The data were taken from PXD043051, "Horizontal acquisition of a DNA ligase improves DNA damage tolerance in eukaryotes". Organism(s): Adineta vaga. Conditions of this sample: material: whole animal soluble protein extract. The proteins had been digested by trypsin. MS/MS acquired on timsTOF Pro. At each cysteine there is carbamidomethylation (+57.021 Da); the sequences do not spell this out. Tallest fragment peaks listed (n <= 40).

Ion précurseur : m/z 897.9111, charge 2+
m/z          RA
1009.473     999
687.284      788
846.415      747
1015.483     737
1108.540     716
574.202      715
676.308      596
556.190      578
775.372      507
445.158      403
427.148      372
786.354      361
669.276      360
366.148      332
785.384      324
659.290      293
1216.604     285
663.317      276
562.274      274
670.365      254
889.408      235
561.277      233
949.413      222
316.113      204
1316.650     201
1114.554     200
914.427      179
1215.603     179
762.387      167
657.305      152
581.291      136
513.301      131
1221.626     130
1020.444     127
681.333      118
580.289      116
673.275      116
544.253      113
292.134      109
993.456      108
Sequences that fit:
  EGEEEIVYAVDYNHK (99%)
Chemical formula: C79H115N19O29; Theoretical neutral mass: 1793.8108 Da; Mass error: -1.8 ppm; Share of listed intensity explained: 66%; Order not fixed by the main ion series: E1-E3, Y12-K15
What each peak is: y8+ 1009.473, b6+ 687.284, y7+ 846.415, y9+ 1108.540, b5+ 574.202, y5+ 676.308, b5-H2O+ 556.190, y6+ 775.372, b4+ 445.158, b4-H2O+ 427.148, b7+ 786.354, b6-H2O+ 669.276, y5-NH3+ 659.290, precursor-NH3++ 889.408, y4+ 561.277, b8+ 949.413, b3+ 316.113, y10+ 1221.626, b9+ 1020.444, y4-NH3+ 544.253